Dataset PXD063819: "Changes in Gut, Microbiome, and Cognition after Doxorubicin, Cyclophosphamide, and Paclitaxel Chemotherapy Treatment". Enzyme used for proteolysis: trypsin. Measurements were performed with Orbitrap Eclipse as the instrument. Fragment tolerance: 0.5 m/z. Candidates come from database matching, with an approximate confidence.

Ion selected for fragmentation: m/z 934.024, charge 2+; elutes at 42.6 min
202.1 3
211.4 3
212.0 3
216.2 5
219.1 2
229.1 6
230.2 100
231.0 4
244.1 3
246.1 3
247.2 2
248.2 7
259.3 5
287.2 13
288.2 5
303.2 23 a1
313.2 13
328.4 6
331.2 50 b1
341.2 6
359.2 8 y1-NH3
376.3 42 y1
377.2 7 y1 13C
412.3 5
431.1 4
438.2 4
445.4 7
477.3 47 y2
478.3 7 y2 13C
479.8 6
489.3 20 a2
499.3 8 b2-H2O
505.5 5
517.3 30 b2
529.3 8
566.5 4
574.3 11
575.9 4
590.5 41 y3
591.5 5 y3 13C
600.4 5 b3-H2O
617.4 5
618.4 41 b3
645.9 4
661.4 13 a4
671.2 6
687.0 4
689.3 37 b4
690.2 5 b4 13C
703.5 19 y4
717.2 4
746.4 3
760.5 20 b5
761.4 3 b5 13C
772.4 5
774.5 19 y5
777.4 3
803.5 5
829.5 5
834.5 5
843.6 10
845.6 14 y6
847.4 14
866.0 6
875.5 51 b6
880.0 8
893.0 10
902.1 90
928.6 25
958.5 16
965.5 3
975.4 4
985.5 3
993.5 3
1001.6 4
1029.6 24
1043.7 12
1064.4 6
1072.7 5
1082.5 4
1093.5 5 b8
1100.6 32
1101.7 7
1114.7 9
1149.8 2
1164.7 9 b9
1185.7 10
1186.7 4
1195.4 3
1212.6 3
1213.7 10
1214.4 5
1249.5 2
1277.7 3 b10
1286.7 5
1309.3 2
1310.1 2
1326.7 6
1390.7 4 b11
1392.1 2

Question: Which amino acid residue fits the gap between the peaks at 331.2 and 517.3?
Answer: gap=186.1; residue=tryptophan (W); residue mass=186.1

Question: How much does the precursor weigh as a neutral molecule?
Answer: 1866.033 Da. Working: subtract the proton mass 1.00728 from the m/z, then multiply by 2.

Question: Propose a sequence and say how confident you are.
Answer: [TMT6plex]-TWTAADM[Oxidation]AALITK[TMT6plex]
Certainty: confident, 99%

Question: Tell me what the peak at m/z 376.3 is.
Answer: At m/z 376.3 the ion is y1, which denotes the last residue (K), charge 1+.

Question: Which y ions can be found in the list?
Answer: y1, y2, y3, y4, y5 and y6.

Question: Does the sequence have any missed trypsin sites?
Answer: It has none.

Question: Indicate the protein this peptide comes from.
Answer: H-2 class I histocompatibility antigen, K-Q alpha chain (H2-K1, P14428), residues 113 to 125 (not unique: other genes encoding it, 5).